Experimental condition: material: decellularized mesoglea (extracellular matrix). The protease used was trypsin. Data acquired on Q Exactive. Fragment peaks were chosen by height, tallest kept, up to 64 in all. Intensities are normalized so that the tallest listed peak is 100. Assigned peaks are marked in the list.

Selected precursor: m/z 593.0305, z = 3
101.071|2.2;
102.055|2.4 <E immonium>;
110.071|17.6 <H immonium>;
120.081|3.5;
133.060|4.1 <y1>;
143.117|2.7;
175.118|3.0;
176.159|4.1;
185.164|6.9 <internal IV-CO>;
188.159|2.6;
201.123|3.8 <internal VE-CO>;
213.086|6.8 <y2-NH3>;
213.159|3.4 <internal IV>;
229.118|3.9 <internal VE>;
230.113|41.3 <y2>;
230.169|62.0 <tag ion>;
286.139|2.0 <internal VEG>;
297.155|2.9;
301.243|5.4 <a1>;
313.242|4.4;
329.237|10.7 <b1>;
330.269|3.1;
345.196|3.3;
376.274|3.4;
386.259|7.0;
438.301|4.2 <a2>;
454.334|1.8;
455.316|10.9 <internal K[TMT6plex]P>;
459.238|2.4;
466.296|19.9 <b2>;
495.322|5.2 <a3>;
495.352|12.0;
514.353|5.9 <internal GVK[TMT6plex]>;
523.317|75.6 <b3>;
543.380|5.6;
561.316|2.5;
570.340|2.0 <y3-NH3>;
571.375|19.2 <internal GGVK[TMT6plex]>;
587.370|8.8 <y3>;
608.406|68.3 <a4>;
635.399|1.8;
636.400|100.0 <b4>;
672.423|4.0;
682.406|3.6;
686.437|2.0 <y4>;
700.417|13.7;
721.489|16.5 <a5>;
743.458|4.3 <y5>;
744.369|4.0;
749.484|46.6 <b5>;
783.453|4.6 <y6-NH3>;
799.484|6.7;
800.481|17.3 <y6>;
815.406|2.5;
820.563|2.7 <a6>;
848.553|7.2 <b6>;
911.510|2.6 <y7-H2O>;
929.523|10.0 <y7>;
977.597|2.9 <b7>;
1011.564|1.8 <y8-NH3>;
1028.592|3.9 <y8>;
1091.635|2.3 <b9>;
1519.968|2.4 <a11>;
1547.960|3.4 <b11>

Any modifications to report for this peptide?
Yes. Present: a TMT 6/10/11-plex tag on the N-terminus and a TMT 6/10/11-plex tag on K11.

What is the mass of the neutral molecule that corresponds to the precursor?
The neutral mass is 1776.070 Da, from (m/z − 1.00728) × 3.

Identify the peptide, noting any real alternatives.
* [TMT6plex]-VHGIIVEGGVK[TMT6plex]PN, 99%

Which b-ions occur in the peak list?
b1, b2, b3, b4, b5, b6, b7, b9 and b11.

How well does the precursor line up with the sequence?
We calculate m/z 593.0294, so the error is +1.9 ppm.

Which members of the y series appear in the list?
y1, y2, y3, y4, y5, y6, y7 and y8.

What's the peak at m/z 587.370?
m/z 587.370 is assigned as y3, that is, the last 3 residues (KPN), charge 1+.